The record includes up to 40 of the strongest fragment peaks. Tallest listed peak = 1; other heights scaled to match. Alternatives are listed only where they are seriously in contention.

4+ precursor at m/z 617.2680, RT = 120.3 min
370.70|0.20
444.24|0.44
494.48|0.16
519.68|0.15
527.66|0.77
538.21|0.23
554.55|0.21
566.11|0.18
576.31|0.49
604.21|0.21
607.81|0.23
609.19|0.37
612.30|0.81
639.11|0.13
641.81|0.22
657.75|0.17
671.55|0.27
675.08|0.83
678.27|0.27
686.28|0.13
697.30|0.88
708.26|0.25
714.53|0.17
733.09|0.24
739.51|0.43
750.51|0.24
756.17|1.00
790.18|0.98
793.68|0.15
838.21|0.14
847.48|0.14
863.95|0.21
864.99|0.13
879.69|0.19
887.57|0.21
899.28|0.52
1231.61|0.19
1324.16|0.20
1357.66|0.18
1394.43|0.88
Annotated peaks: 604.21 y9^2, 697.30 y11^2 +GE, 790.18 y12^2 +W, 527.66 y12^3, 863.95 y13^2 +F, 576.31 y13^3, 899.28 y14^2 +A, 675.08 y16^3 +PQ, 756.17 y18^3 +KD, 444.24 b4, 370.70 b7^2 +PQA, 887.57 b8 +F, 566.11 b10^2 +WG, 657.75 b17^3
Likeliest peptide: SIKDPQAFWGEVAEDC[Carbamidomethyl]HWYK - 0.99
Molecular formula: C113H156N28O33S
Precursor mass error: -27.6 ppm
Bond coverage: 9 of 19
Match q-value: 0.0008
Source protein: Propionate-CoA ligase (prpE2, A0A975BU89)
Measured neutral mass: 2465.043 Da

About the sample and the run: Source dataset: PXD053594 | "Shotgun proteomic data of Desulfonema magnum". Material from Desulfonema magnum str. Montpellier was analysed. The enzyme used for digestion was trypsin. What were the spectra measured on? Bruker Daltonics amaZon series. Fragment tolerance: 0.5 m/z.